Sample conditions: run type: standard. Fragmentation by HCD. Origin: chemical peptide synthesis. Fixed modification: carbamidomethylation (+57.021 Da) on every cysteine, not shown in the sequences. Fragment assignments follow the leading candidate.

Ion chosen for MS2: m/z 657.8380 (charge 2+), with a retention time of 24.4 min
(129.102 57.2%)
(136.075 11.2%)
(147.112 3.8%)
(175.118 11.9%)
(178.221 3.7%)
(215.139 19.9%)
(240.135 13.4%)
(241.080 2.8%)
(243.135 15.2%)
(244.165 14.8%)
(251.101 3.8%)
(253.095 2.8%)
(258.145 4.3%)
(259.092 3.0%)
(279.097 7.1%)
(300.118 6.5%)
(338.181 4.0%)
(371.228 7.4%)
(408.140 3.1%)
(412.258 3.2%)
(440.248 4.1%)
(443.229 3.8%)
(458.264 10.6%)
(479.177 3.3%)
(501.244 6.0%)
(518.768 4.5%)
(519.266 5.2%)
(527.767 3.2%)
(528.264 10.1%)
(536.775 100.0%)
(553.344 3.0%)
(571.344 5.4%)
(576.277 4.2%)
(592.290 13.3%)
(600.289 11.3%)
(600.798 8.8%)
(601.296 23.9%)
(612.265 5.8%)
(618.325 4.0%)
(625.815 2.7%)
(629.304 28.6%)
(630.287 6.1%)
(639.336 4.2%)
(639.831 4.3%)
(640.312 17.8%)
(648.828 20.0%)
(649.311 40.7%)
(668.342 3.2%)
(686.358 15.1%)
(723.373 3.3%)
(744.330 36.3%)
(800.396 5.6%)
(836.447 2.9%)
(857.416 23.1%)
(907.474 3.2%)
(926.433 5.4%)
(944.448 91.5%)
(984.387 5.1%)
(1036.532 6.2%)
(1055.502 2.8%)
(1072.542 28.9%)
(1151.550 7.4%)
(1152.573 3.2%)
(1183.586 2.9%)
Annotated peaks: y1 +R at 175.118, y2 +Y at 338.181, y3 +Y at 501.244, y4 +Q at 629.304, y5 +D at 744.330, y6 +I at 857.416, y7 +S at 944.448, y8 +K at 1072.542, y8 2+ at 536.775, y9 2+ +E at 601.296, b2 +LE at 243.135, b3 +K at 371.228, b4 +S at 458.264, b5 +I at 571.344, y7-H2O at 926.433, y8-H2O 2+ at 527.767, y8-NH3 2+ at 528.264, y9-H2O at 1183.586, y9-H2O 2+ at 592.290, b4-H2O at 440.248, a2 at 215.139, prec-H2O 2+ at 648.828, int EK-H2O at 240.135, int EK at 258.145, imm. Y at 136.075
Proposed peptide: LEKSIDQYYR (confidence 99%)
Mods: none
Molecular formula: C59H91N15O19
Calculated mass: 1313.6616 Da
Precursor mass error: -0.1 ppm
Share of listed intensity explained: 63%